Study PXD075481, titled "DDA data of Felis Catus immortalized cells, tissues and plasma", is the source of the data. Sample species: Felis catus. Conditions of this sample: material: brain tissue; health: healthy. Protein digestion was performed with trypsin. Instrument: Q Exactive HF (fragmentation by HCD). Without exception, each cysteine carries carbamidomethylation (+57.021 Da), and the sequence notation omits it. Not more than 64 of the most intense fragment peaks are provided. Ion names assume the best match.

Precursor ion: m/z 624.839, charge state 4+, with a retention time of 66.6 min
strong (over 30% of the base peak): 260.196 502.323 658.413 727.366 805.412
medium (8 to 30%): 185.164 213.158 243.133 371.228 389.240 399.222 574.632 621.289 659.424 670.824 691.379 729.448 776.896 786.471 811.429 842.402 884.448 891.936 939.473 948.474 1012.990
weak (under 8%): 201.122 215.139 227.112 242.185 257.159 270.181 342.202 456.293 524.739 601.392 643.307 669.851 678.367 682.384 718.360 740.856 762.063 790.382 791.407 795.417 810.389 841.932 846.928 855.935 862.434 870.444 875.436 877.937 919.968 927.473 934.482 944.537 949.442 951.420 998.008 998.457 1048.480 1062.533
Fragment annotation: 260.20 is y(2) +IK | 389.24 is y(3) +E | 502.32 is y(4) +L | 601.39 is y(5) +V | 658.41 is y(6) +G | 729.45 is y(7) +A | 786.47 is y(8) +G | 944.54 is y(10) +GT | 762.06 is y(21)+++ | 213.16 is b(2) +IV | 456.29 is b(4) +SR | 682.38 is b(6) +PE | 811.43 is b(7) +E | 669.85 is b(11)++ | 727.37 is b(12)++ +D | 776.90 is b(13)++ +V | 805.41 is b(14)++ +G | 855.94 is b(15)++ +T | 884.45 is b(16)++ +G | 919.97 is b(17)++ +A | 948.47 is b(18)++ +G | 998.01 is b(19)++ +V | 242.19 is y(2)-H2O | 371.23 is y(3)-H2O | 718.36 is b(12)-H2O++ | 846.93 is b(15)-H2O++ | 875.44 is b(16)-H2O++ | 939.47 is b(18)-H2O++ | 185.16 is a(2) | 215.14 is internal EL-CO | 243.13 is internal EL | 270.18 is internal GVL | 342.20 is internal VLE | 399.22 is internal GVLE
Best hit: IVSRPEELREEDVGTGAGVLEIK, probability 0.99
PTMs: none
Molecular formula: C107H182N30O38
Matched intensity: 74%
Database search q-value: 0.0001
Organism: Felis catus
Observed mass: 2495.327 Da
Order not shown by the fragments: I1-V2, S3-R4, P5-E6, L8-E11, I22-K23